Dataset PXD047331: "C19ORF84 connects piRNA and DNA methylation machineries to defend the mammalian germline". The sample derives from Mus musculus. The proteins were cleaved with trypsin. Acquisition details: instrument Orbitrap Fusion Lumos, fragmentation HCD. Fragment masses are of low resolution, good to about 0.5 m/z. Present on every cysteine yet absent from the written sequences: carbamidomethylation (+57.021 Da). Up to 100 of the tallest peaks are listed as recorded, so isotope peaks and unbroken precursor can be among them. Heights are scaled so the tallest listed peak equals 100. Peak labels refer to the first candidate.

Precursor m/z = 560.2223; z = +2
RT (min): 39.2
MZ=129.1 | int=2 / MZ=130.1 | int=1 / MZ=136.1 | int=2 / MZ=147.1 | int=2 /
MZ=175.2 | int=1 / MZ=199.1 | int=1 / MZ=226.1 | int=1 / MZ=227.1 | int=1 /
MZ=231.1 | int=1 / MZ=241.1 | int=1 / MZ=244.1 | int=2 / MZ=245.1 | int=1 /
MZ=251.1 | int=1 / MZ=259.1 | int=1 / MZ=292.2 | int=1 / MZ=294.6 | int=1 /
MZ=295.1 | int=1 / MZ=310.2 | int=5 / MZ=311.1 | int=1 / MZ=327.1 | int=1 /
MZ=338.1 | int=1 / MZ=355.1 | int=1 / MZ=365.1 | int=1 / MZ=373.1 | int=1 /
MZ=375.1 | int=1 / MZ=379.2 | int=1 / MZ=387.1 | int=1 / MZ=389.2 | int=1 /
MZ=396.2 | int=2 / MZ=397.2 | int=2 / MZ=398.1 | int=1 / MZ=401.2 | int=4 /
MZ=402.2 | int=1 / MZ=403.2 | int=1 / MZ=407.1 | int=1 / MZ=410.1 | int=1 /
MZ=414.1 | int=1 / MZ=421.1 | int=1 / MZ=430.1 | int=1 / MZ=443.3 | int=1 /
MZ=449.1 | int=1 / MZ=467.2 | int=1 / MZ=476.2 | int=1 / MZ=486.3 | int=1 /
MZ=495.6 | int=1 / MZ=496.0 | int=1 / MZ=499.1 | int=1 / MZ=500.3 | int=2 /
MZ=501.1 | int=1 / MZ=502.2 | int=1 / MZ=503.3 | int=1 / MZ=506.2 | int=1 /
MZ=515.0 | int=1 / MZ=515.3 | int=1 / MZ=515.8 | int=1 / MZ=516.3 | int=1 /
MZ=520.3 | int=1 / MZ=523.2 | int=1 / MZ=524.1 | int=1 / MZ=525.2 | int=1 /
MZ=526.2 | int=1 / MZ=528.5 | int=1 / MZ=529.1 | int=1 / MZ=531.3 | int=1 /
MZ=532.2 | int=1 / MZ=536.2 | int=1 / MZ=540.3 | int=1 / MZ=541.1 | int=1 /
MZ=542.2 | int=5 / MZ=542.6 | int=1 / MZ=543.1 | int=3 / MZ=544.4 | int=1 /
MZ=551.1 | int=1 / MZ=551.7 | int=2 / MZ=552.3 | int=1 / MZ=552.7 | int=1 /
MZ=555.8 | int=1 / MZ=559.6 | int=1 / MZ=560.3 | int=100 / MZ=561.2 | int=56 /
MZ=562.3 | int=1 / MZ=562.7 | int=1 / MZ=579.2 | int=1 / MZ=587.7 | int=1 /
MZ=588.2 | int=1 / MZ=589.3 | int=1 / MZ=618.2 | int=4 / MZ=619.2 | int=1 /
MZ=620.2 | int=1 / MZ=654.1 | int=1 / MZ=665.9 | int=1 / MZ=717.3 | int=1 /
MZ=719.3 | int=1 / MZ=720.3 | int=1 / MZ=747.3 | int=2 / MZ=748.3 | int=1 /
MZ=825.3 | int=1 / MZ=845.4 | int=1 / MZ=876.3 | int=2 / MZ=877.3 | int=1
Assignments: y1 at 175.2 | y3 at 401.2 | y5 at 618.2 | y6 at 747.3 | y7 at 876.3 | b2 at 244.1 | b3 at 373.1 | b4 at 502.2 | b6 at 719.3 | b2-18 at 226.1 | b3-18 at 355.1 | b5-18 at 541.1 | b5-17 at 542.2 | precursor-18^2 at 551.1 | y3+i at 402.2 | y5+i at 619.2 | y6+i at 748.3 | y7+i at 877.3
Potential peptides:
1) ENEEGCPER | 99%
Modified residues: only the fixed ones
Backbone bonds with an ion: 5 of 8
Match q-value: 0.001
Observed mass: 1118.430 Da
Stretches of unproven order: E1-N2, G5-C6, P7-E8